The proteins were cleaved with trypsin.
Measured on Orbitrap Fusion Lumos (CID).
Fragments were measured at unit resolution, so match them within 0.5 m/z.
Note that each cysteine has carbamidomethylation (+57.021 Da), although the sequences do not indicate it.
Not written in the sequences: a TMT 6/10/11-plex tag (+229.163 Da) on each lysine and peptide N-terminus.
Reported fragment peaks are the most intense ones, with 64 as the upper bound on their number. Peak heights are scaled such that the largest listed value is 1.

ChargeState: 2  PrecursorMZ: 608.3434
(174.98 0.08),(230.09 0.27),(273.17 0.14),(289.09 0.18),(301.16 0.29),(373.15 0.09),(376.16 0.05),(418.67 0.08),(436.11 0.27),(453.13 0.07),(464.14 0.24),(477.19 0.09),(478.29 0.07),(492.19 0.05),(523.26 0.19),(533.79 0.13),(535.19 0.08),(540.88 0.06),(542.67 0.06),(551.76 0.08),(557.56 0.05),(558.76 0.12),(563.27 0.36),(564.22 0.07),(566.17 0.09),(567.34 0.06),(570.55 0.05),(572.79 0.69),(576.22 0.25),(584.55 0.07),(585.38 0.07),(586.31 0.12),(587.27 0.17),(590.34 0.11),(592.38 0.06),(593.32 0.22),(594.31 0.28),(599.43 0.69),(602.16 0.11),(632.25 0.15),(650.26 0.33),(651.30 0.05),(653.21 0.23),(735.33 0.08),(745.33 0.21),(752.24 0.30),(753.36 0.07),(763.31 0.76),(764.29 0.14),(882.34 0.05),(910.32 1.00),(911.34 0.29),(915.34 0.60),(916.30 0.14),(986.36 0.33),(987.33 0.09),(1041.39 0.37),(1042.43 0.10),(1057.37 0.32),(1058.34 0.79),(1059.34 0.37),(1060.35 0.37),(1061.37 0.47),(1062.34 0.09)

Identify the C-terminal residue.
Arginine, i.e. R.

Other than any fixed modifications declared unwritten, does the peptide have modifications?
No, nothing to report.

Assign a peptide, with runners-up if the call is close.
1. AYVSLFMR (high, 99%)

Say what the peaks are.
174.98 -> y1, 453.13 -> y3, 566.17 -> y4, 653.21 -> y5, 752.24 -> y6, 915.34 -> y7, 301.16 -> b1, 464.14 -> b2, 563.27 -> b3, 650.26 -> b4, 763.31 -> b5, 910.32 -> b6, 1041.39 -> b7, 289.09 -> y2-NH3, 632.25 -> b4-H2O, 745.33 -> b5-H2O, 273.17 -> a1, 535.19 -> a3, 882.34 -> a6, 436.11 -> a2 or y3-NH3, 599.43 -> p-H2O 2+, 564.22 -> b3 M+1, 651.30 -> b4 M+1, 753.36 -> y6 M+1, 764.29 -> b5 M+1, 911.34 -> b6 M+1, 916.30 -> y7 M+1, 1042.43 -> b7 M+1

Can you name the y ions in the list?
y1, y3, y4, y5, y6 and y7.